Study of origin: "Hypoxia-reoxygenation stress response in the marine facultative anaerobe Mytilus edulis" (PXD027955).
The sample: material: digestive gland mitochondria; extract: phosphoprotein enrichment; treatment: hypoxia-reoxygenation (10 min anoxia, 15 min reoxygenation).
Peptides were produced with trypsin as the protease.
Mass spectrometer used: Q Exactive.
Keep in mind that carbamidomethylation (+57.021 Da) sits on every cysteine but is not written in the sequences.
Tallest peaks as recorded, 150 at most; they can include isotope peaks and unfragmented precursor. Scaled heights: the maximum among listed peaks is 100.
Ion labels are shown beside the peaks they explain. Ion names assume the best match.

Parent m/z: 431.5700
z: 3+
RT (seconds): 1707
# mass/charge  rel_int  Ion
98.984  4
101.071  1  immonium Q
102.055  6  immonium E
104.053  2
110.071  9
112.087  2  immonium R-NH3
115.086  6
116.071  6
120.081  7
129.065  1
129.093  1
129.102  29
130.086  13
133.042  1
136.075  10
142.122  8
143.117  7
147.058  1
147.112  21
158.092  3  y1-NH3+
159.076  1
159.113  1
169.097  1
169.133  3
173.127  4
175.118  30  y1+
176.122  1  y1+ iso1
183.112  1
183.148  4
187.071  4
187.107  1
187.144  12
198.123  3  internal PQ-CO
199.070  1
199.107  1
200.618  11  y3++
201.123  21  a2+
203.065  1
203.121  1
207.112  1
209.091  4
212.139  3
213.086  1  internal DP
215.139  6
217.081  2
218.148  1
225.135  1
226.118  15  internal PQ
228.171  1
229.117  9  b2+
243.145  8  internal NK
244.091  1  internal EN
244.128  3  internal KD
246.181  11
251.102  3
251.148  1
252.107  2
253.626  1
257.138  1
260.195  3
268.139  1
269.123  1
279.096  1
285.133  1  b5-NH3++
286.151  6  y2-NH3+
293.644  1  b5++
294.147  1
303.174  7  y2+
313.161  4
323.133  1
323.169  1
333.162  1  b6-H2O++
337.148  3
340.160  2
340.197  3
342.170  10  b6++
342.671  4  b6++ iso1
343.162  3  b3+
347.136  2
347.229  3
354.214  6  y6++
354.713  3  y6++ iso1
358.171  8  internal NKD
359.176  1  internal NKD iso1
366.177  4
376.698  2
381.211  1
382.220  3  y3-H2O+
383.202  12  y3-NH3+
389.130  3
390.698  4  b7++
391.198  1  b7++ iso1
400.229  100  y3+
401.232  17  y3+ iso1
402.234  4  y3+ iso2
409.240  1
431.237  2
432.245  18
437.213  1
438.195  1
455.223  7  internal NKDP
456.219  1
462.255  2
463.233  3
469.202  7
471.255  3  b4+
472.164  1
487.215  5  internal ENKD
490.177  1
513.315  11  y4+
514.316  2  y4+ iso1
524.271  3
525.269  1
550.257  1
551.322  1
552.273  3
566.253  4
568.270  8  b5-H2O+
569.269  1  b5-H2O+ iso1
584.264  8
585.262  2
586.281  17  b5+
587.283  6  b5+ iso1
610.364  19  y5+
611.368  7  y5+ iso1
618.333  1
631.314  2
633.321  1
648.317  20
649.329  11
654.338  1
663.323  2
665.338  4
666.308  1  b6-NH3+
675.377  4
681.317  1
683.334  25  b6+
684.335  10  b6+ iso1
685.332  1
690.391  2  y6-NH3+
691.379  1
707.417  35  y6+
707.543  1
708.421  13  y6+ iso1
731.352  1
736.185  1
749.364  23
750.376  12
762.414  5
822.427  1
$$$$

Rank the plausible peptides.
VENKDPPLPQR
Estimated confidence: very strong, 99%